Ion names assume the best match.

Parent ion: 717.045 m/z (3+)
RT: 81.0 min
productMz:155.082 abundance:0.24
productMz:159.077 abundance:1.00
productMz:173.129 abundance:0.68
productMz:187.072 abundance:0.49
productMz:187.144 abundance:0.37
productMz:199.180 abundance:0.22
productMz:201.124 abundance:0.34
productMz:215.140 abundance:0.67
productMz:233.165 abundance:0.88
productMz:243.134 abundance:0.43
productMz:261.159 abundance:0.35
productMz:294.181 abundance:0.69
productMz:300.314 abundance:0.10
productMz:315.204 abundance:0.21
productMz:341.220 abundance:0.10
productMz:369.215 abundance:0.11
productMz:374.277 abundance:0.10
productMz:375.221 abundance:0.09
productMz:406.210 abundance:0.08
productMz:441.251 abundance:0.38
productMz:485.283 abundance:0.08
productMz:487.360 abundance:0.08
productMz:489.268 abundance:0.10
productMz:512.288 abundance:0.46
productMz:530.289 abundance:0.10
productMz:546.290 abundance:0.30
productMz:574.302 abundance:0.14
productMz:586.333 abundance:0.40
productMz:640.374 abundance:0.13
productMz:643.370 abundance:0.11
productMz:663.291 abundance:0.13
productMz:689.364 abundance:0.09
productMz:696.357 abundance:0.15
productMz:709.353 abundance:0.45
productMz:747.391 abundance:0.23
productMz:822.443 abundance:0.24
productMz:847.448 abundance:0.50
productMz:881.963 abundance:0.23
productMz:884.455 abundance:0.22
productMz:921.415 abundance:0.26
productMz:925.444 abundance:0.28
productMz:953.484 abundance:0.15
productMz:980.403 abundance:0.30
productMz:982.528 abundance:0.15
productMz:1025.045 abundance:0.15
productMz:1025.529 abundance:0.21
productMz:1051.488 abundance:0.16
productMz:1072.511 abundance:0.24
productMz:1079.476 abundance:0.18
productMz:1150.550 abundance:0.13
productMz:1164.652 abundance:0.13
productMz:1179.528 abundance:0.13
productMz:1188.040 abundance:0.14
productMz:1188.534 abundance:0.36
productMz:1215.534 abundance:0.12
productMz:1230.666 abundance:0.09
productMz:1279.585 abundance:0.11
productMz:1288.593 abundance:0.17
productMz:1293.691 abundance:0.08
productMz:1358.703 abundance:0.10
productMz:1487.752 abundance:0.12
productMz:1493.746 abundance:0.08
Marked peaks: 201.124 y2-NH3; 315.204 y3; 512.288 y5-H2O; 530.289 y5; 643.370 y6; 747.391 y13++; 847.448 y15++; 1150.550 b11; 1293.691 y11
Sequences that fit: {"STGPITVAEYMKEVLTNPAK": "90%"}
Elemental formula: C95H157N23O31S
Monoisotopic mass: 2148.1137 Da
Share of listed intensity explained: 14%
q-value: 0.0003
Protein: Protein arginine methyltransferase NDUFAF7, mitochondrial (Ndufaf7, Q9CWG8)
Position in protein: 48-67
Measured neutral mass: 2148.113 Da
Residues the ladder does not order: S1-I5, T6-V7, A8-E9, Y10-M11, K12-V14, T16-N17, P18-K20
Likely interfering peptide: MNCDRVFNVFCLYGNVEK, 3+, precursor 717.66. Ions: 489.268 y4; 546.290 y5; 709.353 y6; 822.443 y7; 925.444 y8; 1072.511 y9; 1079.476 b9

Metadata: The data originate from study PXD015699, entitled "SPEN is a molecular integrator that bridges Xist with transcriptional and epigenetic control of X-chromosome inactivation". Species of origin: Mus musculus. Recorded for this sample: material: nuclear extract; extract: GFP-trap immunoprecipitate. The digestion used trypsin. Spectra were acquired by HCD fragmentation; the instrument was Q Exactive HF-X.